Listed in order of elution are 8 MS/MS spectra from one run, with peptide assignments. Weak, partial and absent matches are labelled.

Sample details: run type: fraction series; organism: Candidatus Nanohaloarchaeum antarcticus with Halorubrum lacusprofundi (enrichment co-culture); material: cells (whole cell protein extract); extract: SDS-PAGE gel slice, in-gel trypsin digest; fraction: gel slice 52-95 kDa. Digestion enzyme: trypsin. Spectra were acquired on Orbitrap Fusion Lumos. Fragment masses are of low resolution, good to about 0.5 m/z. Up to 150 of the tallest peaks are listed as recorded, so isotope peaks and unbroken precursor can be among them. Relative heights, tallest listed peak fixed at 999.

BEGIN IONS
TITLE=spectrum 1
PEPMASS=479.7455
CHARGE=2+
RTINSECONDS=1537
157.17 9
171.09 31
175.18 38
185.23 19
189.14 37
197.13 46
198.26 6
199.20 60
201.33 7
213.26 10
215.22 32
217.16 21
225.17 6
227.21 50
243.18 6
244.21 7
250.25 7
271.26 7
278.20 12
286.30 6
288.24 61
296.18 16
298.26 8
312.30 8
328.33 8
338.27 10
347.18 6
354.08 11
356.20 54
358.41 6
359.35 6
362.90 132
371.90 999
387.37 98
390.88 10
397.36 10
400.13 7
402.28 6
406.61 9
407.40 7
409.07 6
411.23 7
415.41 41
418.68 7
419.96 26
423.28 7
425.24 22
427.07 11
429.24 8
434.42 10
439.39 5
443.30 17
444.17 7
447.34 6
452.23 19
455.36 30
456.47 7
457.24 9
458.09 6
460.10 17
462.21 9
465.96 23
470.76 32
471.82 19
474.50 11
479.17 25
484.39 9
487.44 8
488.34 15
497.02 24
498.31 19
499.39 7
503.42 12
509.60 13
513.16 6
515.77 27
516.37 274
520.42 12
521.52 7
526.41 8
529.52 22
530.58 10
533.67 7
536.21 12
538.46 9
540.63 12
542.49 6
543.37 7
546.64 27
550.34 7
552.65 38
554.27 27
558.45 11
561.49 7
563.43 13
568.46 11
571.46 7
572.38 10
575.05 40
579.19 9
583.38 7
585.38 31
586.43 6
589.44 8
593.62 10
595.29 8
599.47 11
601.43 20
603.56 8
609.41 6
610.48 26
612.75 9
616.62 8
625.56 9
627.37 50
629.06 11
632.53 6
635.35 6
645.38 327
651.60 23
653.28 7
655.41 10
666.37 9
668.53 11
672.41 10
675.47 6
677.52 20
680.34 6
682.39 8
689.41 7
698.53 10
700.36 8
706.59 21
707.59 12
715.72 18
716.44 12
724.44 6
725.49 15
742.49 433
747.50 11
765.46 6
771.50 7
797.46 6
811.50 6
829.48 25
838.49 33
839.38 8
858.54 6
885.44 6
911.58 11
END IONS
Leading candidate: ESPEEVIR (confident)
Matched peaks:
175.18 y1
288.24 y2
387.37 y3
516.37 y4
645.38 y5
742.49 y6
371.90 y6^2
829.48 y7
217.16 b2
627.37 y5-H2O
362.90 y6-H2O^2
199.20 b2-H2O
425.24 b4-H2O
554.27 b5-H2O
189.14 a2
470.76 precursor-H2O^2

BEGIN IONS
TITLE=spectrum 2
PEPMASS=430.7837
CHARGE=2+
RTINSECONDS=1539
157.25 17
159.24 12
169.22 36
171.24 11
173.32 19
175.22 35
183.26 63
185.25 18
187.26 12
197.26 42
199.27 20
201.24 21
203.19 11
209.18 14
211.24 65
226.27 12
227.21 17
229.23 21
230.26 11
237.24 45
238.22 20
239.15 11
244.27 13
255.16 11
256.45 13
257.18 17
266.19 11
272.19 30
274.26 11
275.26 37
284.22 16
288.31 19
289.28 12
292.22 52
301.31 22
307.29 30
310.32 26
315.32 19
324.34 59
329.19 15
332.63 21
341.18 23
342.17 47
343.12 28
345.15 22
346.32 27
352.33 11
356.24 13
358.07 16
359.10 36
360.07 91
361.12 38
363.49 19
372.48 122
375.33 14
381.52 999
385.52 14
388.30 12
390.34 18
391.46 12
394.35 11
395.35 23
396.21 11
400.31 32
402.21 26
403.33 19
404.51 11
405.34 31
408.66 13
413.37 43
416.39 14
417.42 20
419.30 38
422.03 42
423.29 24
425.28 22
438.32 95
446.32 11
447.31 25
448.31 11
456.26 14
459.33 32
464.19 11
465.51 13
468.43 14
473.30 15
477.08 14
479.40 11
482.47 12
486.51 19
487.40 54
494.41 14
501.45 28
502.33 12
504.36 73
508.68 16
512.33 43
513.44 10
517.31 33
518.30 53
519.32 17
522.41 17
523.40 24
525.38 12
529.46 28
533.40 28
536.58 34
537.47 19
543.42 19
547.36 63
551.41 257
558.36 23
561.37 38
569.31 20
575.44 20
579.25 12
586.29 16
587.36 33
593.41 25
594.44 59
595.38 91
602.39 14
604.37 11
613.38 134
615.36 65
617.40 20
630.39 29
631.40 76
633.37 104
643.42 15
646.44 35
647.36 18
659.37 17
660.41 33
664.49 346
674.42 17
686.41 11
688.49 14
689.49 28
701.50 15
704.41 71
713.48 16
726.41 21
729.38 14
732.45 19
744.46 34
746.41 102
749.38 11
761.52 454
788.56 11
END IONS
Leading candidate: VPLLYKK (fairly confident)
Matched peaks:
275.26 y2
438.32 y3
551.41 y4
664.49 y5
761.52 y6
381.52 y6^2
197.26 b2
310.32 b3
423.29 b4
292.22 b3-H2O
405.34 b4-H2O
169.22 a2

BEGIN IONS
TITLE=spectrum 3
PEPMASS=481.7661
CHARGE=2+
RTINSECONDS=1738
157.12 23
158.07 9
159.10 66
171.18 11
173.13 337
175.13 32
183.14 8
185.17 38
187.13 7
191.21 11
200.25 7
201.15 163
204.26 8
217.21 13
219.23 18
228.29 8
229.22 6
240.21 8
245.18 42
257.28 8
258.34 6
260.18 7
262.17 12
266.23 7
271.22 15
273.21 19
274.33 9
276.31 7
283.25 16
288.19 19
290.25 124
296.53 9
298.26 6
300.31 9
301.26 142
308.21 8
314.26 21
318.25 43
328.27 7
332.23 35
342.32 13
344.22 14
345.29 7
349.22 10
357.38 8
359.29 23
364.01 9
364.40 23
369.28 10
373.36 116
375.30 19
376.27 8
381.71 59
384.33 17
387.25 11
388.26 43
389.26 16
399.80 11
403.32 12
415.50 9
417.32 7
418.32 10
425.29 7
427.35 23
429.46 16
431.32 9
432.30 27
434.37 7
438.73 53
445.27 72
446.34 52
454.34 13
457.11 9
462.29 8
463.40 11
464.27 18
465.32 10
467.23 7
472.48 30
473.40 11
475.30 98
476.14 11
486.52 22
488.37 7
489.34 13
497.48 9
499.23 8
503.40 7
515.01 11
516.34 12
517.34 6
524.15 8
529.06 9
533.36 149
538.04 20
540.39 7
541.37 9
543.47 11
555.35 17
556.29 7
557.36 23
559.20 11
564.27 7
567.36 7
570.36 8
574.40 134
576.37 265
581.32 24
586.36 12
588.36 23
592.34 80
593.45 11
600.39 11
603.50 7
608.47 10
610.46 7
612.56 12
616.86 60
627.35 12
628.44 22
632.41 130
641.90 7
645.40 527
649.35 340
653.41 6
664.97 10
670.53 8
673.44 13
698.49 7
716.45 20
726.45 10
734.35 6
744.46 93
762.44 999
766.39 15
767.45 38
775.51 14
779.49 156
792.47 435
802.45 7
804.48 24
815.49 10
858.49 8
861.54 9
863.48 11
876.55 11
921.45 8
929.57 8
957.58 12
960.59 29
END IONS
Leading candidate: none found

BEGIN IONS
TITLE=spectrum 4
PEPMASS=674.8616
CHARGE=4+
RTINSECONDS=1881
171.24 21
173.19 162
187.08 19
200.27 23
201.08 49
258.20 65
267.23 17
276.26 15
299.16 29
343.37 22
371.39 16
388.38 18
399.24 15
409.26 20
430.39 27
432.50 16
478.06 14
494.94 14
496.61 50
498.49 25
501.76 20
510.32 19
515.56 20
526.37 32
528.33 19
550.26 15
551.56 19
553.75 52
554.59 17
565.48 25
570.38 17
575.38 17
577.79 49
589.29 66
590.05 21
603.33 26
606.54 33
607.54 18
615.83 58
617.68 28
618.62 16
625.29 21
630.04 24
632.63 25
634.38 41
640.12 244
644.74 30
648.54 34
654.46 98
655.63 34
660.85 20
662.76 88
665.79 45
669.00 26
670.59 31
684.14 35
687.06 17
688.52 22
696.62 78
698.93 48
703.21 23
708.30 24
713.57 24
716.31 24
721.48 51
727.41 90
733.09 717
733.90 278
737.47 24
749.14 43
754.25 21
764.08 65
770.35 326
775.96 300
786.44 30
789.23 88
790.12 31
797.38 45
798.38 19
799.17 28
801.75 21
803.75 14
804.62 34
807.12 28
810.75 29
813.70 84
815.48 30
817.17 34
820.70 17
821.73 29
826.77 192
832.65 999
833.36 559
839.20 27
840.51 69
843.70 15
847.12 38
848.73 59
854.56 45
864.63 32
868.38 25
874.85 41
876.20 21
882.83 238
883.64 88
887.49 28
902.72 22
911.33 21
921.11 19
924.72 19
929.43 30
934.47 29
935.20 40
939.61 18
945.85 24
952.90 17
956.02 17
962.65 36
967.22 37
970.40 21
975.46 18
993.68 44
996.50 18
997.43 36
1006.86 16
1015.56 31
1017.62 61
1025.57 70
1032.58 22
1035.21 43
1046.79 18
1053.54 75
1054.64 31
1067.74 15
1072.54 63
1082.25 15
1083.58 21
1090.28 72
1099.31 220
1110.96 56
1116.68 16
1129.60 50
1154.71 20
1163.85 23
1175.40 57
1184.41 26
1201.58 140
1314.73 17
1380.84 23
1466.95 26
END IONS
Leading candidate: no reliable match

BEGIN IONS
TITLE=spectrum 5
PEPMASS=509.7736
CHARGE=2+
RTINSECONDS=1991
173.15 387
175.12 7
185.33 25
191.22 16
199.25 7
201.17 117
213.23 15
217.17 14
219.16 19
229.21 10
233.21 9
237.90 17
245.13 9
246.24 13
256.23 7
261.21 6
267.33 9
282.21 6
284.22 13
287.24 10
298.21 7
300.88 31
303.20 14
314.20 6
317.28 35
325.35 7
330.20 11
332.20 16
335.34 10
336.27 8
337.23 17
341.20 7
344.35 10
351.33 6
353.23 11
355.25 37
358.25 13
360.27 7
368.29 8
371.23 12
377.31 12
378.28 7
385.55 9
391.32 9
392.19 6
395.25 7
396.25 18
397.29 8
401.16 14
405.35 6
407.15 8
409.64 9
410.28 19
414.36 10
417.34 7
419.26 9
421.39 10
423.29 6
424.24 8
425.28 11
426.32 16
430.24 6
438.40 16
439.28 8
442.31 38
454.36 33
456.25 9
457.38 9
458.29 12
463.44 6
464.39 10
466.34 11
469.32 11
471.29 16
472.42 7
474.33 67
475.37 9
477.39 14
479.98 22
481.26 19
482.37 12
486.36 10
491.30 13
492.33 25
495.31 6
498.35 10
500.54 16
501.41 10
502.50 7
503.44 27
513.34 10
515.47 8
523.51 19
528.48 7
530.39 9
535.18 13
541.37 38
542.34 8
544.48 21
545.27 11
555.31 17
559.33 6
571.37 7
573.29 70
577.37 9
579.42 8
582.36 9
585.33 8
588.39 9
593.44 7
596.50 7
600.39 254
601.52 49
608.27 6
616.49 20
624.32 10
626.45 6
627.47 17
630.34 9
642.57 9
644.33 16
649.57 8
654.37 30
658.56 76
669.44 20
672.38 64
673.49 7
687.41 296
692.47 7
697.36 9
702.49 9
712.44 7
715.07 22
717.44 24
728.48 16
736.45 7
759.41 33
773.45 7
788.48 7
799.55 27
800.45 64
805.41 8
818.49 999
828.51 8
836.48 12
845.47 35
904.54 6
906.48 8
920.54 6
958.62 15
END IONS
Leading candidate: SIMSPWAVK (confident)
Matched peaks:
317.28 y3
503.44 y4
600.39 y5
300.88 y5^2
687.41 y6
818.49 y7
201.17 b2
800.45 y7-H2O
173.15 a2
601.52 y5 isotope

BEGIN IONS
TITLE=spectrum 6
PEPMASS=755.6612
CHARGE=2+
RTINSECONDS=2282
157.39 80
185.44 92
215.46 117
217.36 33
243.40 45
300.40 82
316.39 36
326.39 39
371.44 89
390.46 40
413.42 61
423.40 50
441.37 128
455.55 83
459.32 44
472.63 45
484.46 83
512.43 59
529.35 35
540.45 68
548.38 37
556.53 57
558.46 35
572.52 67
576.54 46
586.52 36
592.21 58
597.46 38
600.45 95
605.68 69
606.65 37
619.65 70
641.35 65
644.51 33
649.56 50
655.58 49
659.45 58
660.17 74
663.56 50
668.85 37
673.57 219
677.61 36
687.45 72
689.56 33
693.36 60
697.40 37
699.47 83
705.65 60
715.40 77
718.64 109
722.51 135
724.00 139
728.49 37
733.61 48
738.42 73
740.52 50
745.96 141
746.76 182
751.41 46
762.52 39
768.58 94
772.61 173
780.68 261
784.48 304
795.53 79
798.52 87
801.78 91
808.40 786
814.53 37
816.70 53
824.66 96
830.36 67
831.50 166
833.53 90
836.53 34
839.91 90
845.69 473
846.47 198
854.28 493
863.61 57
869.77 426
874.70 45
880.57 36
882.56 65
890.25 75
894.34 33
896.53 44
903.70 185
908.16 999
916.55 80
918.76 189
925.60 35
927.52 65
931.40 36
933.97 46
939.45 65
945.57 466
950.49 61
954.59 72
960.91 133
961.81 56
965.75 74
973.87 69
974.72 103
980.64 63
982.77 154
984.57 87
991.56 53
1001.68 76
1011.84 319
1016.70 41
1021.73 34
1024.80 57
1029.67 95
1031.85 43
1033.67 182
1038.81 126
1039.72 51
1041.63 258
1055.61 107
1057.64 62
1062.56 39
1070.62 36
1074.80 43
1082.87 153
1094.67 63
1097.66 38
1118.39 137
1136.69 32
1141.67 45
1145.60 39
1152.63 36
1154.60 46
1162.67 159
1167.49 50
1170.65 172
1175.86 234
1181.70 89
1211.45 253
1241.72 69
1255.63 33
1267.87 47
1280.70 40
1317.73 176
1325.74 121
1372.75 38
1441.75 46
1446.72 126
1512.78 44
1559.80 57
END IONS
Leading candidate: no reliable match

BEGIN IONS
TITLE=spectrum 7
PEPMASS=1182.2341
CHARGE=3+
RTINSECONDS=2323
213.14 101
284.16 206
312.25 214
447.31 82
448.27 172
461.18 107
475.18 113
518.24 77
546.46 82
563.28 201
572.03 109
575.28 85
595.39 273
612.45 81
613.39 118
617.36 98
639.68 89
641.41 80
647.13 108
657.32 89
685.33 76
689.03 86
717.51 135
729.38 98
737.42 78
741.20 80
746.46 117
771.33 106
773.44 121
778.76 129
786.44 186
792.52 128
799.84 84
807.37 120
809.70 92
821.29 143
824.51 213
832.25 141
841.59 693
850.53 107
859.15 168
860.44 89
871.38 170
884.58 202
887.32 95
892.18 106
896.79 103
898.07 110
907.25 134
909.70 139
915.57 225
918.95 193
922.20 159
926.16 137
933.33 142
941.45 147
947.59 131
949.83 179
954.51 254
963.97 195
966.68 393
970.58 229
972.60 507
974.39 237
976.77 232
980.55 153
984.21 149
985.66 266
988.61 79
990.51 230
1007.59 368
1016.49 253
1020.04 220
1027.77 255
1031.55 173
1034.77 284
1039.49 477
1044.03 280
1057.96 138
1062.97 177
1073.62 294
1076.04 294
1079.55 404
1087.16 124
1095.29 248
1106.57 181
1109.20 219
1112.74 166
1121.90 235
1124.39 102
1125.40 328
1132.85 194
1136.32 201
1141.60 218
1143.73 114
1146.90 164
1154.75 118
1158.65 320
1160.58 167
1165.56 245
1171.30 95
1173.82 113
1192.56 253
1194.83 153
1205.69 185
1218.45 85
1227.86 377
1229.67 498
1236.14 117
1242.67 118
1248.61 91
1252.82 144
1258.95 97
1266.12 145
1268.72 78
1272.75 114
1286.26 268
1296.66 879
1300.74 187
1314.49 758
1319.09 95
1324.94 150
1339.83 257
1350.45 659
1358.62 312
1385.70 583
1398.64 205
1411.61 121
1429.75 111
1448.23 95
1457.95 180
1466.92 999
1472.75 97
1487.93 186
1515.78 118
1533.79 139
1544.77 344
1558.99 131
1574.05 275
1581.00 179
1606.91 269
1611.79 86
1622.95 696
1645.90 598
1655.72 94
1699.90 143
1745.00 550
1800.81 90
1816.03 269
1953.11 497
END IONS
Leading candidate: TSLPDVYAAGDC(+57.02)ATAVHAVTGEEAWMPLGLTANR (confident)
Matched peaks:
461.18 y4
841.59 y8
972.60 y9
1158.65 y10
1229.67 y11
1358.62 y12
1487.93 y13
1544.77 y14
1645.90 y15
1745.00 y16
1816.03 y17
1953.11 y18
1112.74 y21^2
1314.49 y25^2
1466.92 y28^2
1574.05 y30^2
613.39 b6
1800.81 b18
824.51 y8-NH3
595.39 b6-H2O
947.59 a10
1457.95 b28^2 or y28-H2O^2

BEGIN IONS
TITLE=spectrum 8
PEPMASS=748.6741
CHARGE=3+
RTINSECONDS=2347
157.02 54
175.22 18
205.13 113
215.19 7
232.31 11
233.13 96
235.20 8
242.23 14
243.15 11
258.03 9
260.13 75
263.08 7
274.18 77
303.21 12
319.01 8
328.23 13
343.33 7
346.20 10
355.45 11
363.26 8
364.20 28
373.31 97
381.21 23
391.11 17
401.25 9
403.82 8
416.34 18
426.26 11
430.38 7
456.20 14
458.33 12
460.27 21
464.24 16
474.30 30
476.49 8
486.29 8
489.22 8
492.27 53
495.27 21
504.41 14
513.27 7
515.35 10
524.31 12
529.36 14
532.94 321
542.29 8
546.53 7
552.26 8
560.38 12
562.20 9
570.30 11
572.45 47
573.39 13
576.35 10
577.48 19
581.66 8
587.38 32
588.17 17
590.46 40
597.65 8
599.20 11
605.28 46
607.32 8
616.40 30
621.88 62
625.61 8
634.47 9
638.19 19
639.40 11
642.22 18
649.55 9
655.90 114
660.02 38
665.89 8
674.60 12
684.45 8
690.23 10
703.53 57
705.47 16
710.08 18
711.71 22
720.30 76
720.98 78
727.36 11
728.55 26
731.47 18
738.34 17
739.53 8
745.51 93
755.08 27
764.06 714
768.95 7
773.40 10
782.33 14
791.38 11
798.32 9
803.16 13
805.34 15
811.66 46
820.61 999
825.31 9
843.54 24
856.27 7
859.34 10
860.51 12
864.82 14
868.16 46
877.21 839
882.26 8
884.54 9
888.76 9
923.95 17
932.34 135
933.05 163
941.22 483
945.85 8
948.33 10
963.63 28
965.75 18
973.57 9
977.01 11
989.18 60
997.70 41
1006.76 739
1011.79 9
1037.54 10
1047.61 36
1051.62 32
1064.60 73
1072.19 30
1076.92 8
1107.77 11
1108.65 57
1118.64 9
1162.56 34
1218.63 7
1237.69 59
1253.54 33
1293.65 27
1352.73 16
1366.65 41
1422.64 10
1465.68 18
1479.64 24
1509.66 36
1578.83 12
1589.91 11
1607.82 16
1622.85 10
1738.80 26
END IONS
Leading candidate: TMMQLLSEMDGFDERGEVR (confident)
Matched peaks:
274.18 y2
460.27 y4
616.40 y5
745.51 y6
373.31 y6^2
1064.60 y9
532.94 y9^2
590.46 y10^2
655.90 y11^2
720.30 y12^2
764.06 y13^2
820.61 y14^2
877.21 y15^2
941.22 y16^2
1006.76 y17^2
1072.19 y18^2
233.13 b2
364.20 b3
492.27 b4
605.28 b5
1237.69 b11
843.54 y7-NH3
1293.65 y11-NH3
1509.66 y13-NH3
755.08 y13-H2O^2
868.16 y15-H2O^2
997.70 y17-H2O^2
474.30 b4-H2O
587.38 b5-H2O
1366.65 b12-H2O
205.13 a2
932.34 y16-H2O^2 or y16-NH3^2